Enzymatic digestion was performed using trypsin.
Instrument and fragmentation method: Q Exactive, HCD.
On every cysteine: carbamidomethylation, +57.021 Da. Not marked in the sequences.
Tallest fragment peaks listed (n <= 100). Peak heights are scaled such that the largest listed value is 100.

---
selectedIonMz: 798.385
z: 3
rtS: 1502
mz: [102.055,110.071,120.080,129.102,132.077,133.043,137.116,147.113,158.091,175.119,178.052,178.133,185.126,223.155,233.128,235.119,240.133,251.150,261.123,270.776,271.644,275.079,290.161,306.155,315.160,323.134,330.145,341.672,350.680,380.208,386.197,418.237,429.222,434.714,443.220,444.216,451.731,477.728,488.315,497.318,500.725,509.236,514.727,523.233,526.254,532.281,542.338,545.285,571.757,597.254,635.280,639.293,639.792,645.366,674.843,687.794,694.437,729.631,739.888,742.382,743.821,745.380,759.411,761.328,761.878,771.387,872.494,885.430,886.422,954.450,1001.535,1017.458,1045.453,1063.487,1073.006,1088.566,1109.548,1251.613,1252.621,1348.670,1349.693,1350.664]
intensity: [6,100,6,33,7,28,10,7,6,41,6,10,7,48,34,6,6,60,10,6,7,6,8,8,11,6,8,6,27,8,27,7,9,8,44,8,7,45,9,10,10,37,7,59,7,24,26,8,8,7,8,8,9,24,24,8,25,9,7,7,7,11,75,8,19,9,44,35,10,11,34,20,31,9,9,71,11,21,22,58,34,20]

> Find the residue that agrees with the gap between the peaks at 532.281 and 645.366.
Taking the difference yields 113.085, in agreement with leucine or isoleucine (L/I), residue mass 113.084.

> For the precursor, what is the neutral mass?
(m/z − 1.00728) × 3 = 2392.133 Da.

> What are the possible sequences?
HLGPHSAANCPYSEINLNKDR, almost certain, 99%

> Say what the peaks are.
102.055,immonium E
110.071,immonium H
133.043,immonium C(cam)
158.091,y1-NH3
175.119,y1
223.155,a2
233.128,internal PY-CO
235.119,internal PH
251.150,b2
261.123,internal PY
271.644,b5^2
275.079,internal NC
290.161,b3-H2O
306.155,b6-H2O^2
315.160,b6^2
341.672,b7-H2O^2
350.680,b7^2
380.208,y6^2
386.197,b8^2
418.237,y3
443.220,b9^2
514.727,b10-NH3^2
523.233,b10^2
532.281,y4
571.757,b11^2
645.366,y5
674.843,y11^2
687.794,b13-H2O^2
742.382,y6-NH3
759.411,y6
761.328,b14^2
771.387,b8
872.494,y7
885.430,b9
1001.535,y8
1017.458,a10
1045.453,b10
1063.487,y19-NH3^2
1088.566,y9
1348.670,y11

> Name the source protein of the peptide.
Lethal(3)malignant brain tumor-like protein 3 (L3MBTL3, Q96JM7), residues 574 to 594.

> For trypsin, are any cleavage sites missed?
Total missed: 1 (after K19).